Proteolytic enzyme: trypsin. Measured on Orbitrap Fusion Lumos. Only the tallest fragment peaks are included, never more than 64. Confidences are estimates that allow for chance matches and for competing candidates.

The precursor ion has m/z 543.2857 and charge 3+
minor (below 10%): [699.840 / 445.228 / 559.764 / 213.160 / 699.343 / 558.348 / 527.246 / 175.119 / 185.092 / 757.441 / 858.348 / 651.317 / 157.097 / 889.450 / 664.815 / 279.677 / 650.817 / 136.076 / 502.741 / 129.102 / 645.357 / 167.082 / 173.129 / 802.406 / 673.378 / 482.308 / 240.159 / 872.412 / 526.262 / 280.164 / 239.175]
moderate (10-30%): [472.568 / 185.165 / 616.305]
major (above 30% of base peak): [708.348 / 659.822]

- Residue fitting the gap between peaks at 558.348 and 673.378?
  A residue mass of 115.027, that of aspartate (D), matches the observed gap of 115.030.

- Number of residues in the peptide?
  14 amino acid residues.

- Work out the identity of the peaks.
  175.119 y1 +R | 558.348 y4 +INR | 279.677 y4²⁺ | 673.378 y5 +D | 889.450 y7 +SE | 445.228 y7²⁺ | 502.741 y8²⁺ +D | 559.764 y9²⁺ +N | 616.305 y10²⁺ +L | 659.822 y11²⁺ +S | 708.348 y12²⁺ +P | 472.568 y12³⁺ | 213.160 b2 +VI | 650.817 y11-H2O²⁺ | 699.343 y12-H2O²⁺ | 699.840 y12-NH3²⁺ | 185.165 a2 | 157.097 internal PS-CO | 167.082 internal PS-H2O | 185.092 internal PS | 527.246 internal PSLND | 651.317 y11-H2O²⁺ isotope

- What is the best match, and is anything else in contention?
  {"VIPSLNDSEDINRR": "99%"}